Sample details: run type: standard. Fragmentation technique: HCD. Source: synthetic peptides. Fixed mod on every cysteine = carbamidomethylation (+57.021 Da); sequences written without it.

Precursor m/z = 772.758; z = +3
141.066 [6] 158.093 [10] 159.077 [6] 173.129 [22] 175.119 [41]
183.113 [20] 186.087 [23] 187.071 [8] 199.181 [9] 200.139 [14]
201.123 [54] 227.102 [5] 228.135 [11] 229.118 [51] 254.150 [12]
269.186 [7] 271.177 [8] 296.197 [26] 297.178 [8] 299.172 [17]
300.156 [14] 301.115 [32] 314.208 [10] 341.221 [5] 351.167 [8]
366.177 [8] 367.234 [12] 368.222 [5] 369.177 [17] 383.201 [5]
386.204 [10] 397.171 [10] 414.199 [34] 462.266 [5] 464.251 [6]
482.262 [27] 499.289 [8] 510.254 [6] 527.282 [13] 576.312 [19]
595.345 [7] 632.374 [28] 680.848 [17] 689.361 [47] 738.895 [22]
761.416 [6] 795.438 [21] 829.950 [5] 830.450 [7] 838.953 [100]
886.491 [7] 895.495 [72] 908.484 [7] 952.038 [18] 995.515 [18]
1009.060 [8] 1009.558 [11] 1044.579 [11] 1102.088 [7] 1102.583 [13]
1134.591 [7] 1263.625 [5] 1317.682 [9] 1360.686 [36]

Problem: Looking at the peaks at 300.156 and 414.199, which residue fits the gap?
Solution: For a gap of 114.043, the match is asparagine (N), with residue mass 114.043.

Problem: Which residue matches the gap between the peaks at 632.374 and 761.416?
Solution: With a residue mass of 129.043, glutamate (E) matches the gap of 129.042.

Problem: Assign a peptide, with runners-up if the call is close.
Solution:
  LDANLISLVPERSFEGLSSLR 0.99

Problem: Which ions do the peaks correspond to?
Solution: [(175.12, "y1"), (462.27, "y4"), (632.37, "y6"), (761.42, "y7"), (908.48, "y8"), (995.52, "y9"), (576.31, "y10++"), (689.36, "y12++"), (738.90, "y13++"), (795.44, "y14++"), (838.95, "y15++"), (895.50, "y16++"), (952.04, "y17++"), (1009.06, "y18++"), (1044.58, "y19++"), (1102.09, "y20++"), (229.12, "b2"), (300.16, "b3"), (414.20, "b4"), (527.28, "b5"), (158.09, "y1-NH3"), (271.18, "y2-NH3"), (1134.59, "y10-NH3"), (1263.63, "y11-NH3"), (1360.69, "y12-NH3"), (680.85, "y12-NH3++"), (829.95, "y15-H2O++"), (886.49, "y16-H2O++"), (397.17, "b4-NH3"), (510.25, "b5-NH3"), (201.12, "a2"), (386.20, "a4"), (499.29, "a5"), (159.08, "DA-CO internal"), (186.09, "AN internal"), (187.07, "DA internal"), (200.14, "NL-CO internal"), (227.10, "PE internal"), (228.14, "NL internal"), (296.20, "LIS-H2O internal"), (299.17, "ANL internal"), (301.12, "DAN internal"), (314.21, "LIS internal"), (341.22, "NLI internal"), (383.20, "PER internal"), (830.45, "y15-H2O++ iso1"), (1009.56, "y18++ iso1"), (1102.58, "y20++ iso1")]

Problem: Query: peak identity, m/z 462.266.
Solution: At m/z 462.266 the ion is y4, which denotes the last 4 residues (SSLR), charge 1+.

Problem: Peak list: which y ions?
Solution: y1, y4, y6, y7, y8, y9, y10, y12, y13, y14, y15, y16, y17, y18, y19 and y20.